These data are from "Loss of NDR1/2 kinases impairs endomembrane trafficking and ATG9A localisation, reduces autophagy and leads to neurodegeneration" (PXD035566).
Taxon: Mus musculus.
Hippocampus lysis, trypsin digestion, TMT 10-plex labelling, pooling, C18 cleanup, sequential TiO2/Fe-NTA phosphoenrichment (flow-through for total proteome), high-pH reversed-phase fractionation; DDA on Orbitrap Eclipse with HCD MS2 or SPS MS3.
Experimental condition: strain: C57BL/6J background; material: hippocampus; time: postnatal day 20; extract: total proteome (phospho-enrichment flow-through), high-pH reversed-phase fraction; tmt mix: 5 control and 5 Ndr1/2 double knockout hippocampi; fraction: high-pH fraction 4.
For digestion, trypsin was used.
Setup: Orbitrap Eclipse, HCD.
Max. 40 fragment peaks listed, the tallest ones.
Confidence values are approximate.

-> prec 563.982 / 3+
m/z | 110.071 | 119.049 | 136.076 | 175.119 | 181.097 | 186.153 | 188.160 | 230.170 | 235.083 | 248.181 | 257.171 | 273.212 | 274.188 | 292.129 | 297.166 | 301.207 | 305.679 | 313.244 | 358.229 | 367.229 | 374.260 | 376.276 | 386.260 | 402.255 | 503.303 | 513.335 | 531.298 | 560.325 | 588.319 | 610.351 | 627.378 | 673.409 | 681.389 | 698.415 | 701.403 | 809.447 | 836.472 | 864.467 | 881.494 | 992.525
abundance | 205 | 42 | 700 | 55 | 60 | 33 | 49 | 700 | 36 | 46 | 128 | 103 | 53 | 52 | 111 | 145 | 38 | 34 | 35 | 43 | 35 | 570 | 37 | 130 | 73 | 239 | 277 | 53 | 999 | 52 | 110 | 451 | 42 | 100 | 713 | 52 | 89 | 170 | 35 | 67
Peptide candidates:
- [+229.1629]-ATEGLYQANHK[+229.1629]: 0.99
Share of listed intensity explained: 90% | Cleavages seen: 10 of 10 | Species: Mus musculus
Labelled peaks: 376.276 [y1] | 513.335 [y2] | 257.171 [y2(2+)] | 627.378 [y3] | 698.415 [y4] | 301.207 [b1] | 402.255 [b2] | 531.298 [b3] | 588.319 [b4] | 701.403 [b5] | 864.467 [b6] | 992.525 [b7] | 610.351 [y3-NH3] | 305.679 [y3-NH3(2+)] | 681.389 [y4-NH3] | 809.447 [y5-NH3] | 273.212 [a1] | 374.260 [a2] | 503.303 [a3] | 560.325 [a4] | 673.409 [a5] | 836.472 [a6] | 292.129 [int YQ] | 110.071 [Imm-H] | 136.076 [Imm-Y] | 230.170 [intact tag]